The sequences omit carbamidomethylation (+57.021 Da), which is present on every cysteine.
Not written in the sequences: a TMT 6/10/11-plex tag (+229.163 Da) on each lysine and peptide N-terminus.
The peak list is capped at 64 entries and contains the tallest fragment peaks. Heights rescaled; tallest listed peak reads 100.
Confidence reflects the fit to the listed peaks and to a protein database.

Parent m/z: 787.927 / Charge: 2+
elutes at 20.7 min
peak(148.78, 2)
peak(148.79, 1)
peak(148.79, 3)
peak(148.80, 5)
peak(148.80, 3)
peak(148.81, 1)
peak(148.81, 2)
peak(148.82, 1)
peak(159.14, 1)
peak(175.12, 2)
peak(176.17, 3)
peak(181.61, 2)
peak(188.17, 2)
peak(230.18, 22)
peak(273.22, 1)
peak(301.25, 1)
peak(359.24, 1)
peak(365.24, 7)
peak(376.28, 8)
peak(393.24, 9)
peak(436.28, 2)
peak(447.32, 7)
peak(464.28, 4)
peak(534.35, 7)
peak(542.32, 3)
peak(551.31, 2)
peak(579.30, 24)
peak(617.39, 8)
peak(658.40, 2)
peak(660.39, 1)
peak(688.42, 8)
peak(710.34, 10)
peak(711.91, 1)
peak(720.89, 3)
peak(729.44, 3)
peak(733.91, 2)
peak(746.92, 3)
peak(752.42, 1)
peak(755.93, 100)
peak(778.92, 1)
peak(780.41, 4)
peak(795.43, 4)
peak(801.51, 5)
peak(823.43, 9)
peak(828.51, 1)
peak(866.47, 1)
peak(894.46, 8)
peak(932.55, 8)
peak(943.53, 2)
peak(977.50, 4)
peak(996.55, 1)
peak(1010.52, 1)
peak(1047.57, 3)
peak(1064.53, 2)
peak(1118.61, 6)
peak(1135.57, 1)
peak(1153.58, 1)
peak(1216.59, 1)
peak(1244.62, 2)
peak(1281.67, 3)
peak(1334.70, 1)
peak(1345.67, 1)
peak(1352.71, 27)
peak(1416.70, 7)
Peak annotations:
- 376.28: y1 +K
- 447.32: y2 +A
- 534.35: y3 +S
- 752.42: y5 +AM[Oxidation]
- 996.55: y7 +ML
- 393.24: b1 +Y
- 464.28: b2 +A
- 579.30: b3 +D
- 710.34: b4 +M
- 823.43: b5 +L
- 894.46: b6 +A
- 617.39: y4-CH4SO
- 688.42: y5-CH4SO
- 801.51: y6-CH4SO
- 932.55: y7-CH4SO
- 1047.57: y8-CH4SO
- 1118.61: y9-CH4SO
- 977.50: b7-CH4SO
- 1064.53: b8-CH4SO
- 365.24: a1
- 436.28: a2
- 551.31: a3
- 795.43: a5
- 866.47: a6
- 755.93: precursor-CH4SO²⁺
- 778.92: precursor-H2O²⁺
Peptide call: YADMLAM[Oxidation]SAK
Certainty: 0.99
Formula: C63[13C]8H117N13[15N]2O20S2; Monoisotopic mass: 1573.8250 Da; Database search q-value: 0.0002; Protein: Tryptophanase (tnaA, Q8XB34); Species: Escherichia coli; Residues whose order the peaks leave open: none

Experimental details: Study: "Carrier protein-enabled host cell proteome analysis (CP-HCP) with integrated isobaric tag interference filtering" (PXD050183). Sample organism: Escherichia coli. The sample: strain: DH5-alpha; material: cell lysate digest; medium: LB broth. Digestion enzyme: trypsin. Recorded with HCD fragmentation (instrument: Orbitrap Fusion).